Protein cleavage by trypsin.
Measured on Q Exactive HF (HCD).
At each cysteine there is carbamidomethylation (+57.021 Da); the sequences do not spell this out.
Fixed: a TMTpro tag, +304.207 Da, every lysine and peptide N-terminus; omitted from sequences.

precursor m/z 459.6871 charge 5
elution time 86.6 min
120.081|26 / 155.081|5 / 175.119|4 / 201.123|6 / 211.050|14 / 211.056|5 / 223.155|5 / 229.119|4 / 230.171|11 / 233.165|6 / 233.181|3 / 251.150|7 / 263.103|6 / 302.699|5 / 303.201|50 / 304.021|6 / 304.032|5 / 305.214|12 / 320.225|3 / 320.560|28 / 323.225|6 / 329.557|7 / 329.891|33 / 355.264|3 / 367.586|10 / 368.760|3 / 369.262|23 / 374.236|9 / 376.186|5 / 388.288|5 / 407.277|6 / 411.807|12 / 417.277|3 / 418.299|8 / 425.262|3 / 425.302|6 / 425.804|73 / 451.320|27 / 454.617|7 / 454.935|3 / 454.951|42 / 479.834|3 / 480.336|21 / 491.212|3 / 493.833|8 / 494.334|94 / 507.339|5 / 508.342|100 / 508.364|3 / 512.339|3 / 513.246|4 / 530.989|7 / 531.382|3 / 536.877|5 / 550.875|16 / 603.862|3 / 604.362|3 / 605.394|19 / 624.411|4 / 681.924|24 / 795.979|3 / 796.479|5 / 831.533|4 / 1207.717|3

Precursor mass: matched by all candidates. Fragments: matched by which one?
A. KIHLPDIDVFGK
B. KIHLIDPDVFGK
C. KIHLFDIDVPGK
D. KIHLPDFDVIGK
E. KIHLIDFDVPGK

Choose C, KIHLFDIDVPGK.

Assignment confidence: 99%
Peak identities:
* 508.342 = y2
* 494.334 = b3^2
* 425.804 = b2^2
* 303.201 = y3^2
* 454.951 = b6^3
* 329.891 = b3^3
* 451.320 = y1
* 120.081 = Imm-F
* 681.924 = b6^2
* 369.262 = b1^2
* 605.394 = y3
* 550.875 = b4^2
* 305.214 = intact tag
* 367.586 = b4^3
* 530.989 = b8^3
* 251.150 = internal IH
* 263.103 = internal FD
* 201.123 = internal DI-CO
* 155.081 = internal PG
* 376.186 = internal LFD
* 796.479 = b8^2 13C
* 223.155 = internal IH-CO
* 513.246 = internal HLFD
* 624.411 = b5^2
* 229.119 = internal DI
* 795.979 = b8^2
* 491.212 = internal FDID